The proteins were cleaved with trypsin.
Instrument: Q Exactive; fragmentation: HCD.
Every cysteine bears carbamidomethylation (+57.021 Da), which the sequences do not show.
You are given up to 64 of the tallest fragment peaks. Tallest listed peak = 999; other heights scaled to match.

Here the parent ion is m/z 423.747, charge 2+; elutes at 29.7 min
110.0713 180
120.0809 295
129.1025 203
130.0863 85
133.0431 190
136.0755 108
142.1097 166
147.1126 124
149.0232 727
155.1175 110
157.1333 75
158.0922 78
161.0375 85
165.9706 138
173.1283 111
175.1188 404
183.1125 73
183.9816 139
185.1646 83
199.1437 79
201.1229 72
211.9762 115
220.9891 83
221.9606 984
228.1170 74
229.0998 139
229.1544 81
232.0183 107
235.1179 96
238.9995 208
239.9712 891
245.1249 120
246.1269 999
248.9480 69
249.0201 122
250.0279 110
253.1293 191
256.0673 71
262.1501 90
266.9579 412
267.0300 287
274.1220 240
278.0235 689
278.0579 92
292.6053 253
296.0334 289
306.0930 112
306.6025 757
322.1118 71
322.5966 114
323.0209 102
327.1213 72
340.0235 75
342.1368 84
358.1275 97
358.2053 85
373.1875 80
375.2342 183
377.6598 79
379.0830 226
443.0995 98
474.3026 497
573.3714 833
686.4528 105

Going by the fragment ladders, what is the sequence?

The precursor at m/z 423.747, charge 2+, has a neutral mass of 845.479 Da.

The y series goes from the C-terminus, and its starting value is water plus a proton (19.018):
y1 175.1188: +156.1010 = R
y2 262.1501: +87.0313 = S
y3 375.2342: +113.0841 = L/I
y4 474.3026: +99.0684 = V
y5 573.3714: +99.0688 = V
y6 686.4528: +113.0814 = L/I
Delta (MH+ - last y): 160.03 = C(+57.02)

The b series is read from the N-terminus and starts from a proton (1.007):
b2 274.1220: +273.1147 = a gap, perhaps C(+57.02) + L/I, or S + W
b3 373.1875: +99.0655 = V

The match is CLVVLSR (calculated mass 845.479 Da). The mass differences alone cannot distinguish L from I.

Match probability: 99%
Peak identities:
a1: 133.0431
y1-NH3: 158.0922
y1: 175.1188
y2-NH3: 245.1249
a2: 246.1269
y2: 262.1501
b2: 274.1220
y3-NH3: 358.2053
b3: 373.1875
y3: 375.2342
y4: 474.3026
y5: 573.3714
y6: 686.4528